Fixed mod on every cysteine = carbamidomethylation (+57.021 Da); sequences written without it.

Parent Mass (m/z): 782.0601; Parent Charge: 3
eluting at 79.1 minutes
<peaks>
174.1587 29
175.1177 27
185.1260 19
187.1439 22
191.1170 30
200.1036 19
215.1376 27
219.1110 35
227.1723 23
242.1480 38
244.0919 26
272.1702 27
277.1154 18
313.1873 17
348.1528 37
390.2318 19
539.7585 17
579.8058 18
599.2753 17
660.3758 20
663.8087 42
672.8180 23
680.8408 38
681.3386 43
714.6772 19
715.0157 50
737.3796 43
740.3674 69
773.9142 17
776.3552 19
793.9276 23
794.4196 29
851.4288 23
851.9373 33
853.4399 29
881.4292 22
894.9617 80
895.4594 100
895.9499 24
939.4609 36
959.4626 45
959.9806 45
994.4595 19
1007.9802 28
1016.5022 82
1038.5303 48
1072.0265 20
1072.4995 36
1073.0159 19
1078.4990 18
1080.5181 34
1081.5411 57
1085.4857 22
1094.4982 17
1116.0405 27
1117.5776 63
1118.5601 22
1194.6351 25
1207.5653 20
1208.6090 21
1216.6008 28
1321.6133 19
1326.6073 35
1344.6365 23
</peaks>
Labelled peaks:
175.1177 y1+ +R
579.8058 y10++
680.8408 y12++ +SD
737.3796 y13++ +I
793.9276 y14++ +L
851.4288 y15++ +D
894.9617 y16++ +S
959.4626 y17++ +E
1016.5022 y18++ +N
1080.5181 y19++ +Q
1116.0405 y20++ +A
185.1260 b2+ +IA
313.1873 b3+ +Q
1007.9802 y18-NH3++
1072.0265 y19-NH3++
681.3386 y12++ isotope
851.9373 y15++ isotope
895.4594 y16++ isotope
Peptide candidates:
1. IAQNESDLISDEAQSDLALRR, almost certain
PTMs: none
Molecular formula: C96H162N30O38
Monoisotopic mass: 2343.1666 Da

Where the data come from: Sample: Cricetulus griseus. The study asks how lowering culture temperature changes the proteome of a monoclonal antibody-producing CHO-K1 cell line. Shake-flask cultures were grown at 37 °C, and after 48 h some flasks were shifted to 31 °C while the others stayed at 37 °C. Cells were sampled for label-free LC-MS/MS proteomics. Sample details: strain: CHO-K1 (monoclonal antibody producing); material: cells; medium: SFM-II; treatment: temperature shift to 31 °C. Proteins were cut into peptides with trypsin. Mass spectrometer Orbitrap Eclipse, fragmentation HCD.